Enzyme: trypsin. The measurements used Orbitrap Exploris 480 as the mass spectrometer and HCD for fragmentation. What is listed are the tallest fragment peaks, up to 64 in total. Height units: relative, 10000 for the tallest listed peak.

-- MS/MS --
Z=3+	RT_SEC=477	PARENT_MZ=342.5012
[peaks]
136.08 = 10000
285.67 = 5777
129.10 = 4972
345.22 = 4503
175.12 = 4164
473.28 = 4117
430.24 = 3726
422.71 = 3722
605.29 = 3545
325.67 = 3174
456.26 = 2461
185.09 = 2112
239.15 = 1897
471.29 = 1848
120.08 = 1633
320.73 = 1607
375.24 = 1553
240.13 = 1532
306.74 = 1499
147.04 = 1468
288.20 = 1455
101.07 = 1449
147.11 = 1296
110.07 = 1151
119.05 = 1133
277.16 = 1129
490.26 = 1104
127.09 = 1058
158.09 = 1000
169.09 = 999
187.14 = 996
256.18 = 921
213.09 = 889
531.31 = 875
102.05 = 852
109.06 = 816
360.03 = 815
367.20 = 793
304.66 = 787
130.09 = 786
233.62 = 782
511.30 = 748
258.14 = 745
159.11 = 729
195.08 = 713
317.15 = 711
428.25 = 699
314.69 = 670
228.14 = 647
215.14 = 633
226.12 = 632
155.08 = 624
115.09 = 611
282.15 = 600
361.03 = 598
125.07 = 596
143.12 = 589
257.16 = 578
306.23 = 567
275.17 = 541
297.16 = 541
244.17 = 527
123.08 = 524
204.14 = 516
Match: YEKDDSIR 99%
Modifications: none
Calculated mass: 1024.4825 Da
Matched intensity: 28%
Cleavages seen: 6 of 7
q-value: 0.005
Assignments: 102.05 Imm-E, 136.08 Imm-Y, 158.09 y1-NH3, 175.12 y1, 288.20 y2, 367.20 y6++, 375.24 y3, 422.71 y7-H2O++, 490.26 y4, 605.29 y5